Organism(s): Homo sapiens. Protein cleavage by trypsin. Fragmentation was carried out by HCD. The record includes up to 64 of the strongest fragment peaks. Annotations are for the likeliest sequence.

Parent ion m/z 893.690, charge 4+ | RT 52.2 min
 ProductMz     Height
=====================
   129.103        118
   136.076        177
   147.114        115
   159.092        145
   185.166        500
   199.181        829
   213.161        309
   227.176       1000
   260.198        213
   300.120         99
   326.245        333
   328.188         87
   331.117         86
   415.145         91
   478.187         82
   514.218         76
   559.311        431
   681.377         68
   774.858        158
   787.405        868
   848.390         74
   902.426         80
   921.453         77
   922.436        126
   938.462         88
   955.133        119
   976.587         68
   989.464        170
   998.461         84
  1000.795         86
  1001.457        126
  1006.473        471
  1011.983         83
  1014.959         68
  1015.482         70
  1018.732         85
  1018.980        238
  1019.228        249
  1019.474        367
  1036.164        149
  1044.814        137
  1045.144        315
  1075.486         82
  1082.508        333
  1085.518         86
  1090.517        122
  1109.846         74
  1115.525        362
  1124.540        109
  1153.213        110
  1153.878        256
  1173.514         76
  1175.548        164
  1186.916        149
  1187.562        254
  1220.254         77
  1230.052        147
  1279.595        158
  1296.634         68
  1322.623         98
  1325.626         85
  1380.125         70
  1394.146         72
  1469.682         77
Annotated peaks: 227.176 [b(2)], 787.405 [y(7)], 199.181 [a(2)], 185.166 [int(LV-28)], 1006.473 [y(26)(3+)], 559.311 [y(5)], 1115.525 [y(29)(3+)], 326.245 [b(3)], 1082.508 [y(28)(3+)], 1045.144 [y(27)(3+)+i], 213.161 [int(LV)], 260.198 [y(2)], 989.464 [y(9)], 1175.548 [y(10)], 159.092 [imm. W], 1044.814 [y(27)(3+)], 1001.457 [y(17)-18(2+)], 129.103 [y(1)-18], 147.114 [y(1)], 1153.213 [y(30)(3+)], 300.120 [int(SDP)], 1322.623 [y(11)], 328.188 [int(VLD)], 902.426 [y(8)], 1469.682 [y(12)]
Proposed sequence: LLVLDPAQRIDSDDALNHDFFWSDPMPSDLK selected as M+1 (prob. 90%)
Modified residues: none
Bonds covered: 14 of 30
Observed mass: 3570.731 Da (M+1 peak)
Residues whose order the peaks leave open: P6-D19, P25-M26, P27-D29